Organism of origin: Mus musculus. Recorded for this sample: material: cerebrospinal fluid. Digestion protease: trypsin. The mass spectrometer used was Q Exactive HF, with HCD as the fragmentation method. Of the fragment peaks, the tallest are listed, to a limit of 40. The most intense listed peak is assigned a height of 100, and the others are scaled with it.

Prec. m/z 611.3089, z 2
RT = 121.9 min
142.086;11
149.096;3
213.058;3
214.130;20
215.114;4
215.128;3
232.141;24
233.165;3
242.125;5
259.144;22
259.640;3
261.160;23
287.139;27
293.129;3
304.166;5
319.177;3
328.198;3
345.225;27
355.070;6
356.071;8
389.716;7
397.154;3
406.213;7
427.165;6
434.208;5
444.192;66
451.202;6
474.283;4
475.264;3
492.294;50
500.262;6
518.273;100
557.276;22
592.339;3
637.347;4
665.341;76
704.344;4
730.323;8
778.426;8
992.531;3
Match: no reliable match
Precursor neutral mass: 1220.603 Da